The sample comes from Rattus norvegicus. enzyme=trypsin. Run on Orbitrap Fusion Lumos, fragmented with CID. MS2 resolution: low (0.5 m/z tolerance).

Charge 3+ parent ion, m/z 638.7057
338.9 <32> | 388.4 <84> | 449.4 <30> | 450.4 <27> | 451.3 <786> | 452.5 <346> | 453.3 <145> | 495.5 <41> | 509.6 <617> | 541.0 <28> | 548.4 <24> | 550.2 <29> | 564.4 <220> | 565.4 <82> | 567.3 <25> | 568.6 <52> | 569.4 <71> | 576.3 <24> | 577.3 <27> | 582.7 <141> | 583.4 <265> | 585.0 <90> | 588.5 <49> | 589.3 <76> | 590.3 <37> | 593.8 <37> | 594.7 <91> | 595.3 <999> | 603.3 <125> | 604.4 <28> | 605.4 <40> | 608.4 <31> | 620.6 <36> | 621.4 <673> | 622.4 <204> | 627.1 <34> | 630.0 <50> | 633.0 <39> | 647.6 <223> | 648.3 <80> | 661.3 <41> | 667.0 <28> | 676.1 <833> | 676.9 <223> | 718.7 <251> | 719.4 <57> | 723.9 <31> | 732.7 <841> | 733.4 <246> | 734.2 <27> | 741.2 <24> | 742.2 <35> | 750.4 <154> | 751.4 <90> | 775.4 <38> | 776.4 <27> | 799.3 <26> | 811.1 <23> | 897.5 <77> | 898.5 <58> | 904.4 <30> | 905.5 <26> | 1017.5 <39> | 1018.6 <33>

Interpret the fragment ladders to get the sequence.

Precursor at m/z 638.7057 and 3+, hence neutral mass 1913.095 Da.

y fragments, read from the C-terminus, starting with one water and one proton (19.018):
y1 451.3: +432.3 = K(+304.21)
y2 564.4: +113.1 = L/I
y3 621.4: +57.0 = G
y4 750.4: +129.0 = E
y5 897.5: +147.1 = F
Gap between the last y ion and the whole peptide (MH+): 1016.6 = a gap (residues unknown)

In the b series, reading runs from the N-terminus and begins at a proton (1.007):
b2 605.4: +604.4 = a gap (could be H + Y, or N + W, after taking off the terminal +304.21, in either order)
b4 775.4: +170.0 = a gap (could be A + V, or G + L/I, in either order)
b5 904.4: +129.0 = E
b6 1017.5: +113.1 = L/I

Result: {604.4}{170.0}ELFEGLK[+304.2071], incomplete where a mass is shown. L stands for leucine or isoleucine, which have the same mass.

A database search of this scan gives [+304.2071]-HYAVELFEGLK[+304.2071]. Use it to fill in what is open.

[+304.2071]-HY accounts for the 604.4 gap (calc. 604.329).
AV accounts for the 170.0 gap (calc. 170.106).
Calculated mass 1913.091 Da; observed 1913.095 Da.

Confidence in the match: secure, 99%
Peak annotations:
388.4 → b4(2+)
449.4 → y5(2+)
451.3 → y1
509.6 → b6(2+)
564.4 → y2
565.4 → y2+i
577.3 → a2
582.7 → b7(2+)
603.3 → y3-H2O
605.4 → b2
621.4 → y3
622.4 → y3+i
647.6 → b8(2+)
676.1 → b9(2+)
732.7 → b10(2+)
733.4 → y4-NH3
734.2 → y4-NH3+i
750.4 → y4
751.4 → y4+i
775.4 → b4
897.5 → y5
904.4 → b5
1017.5 → b6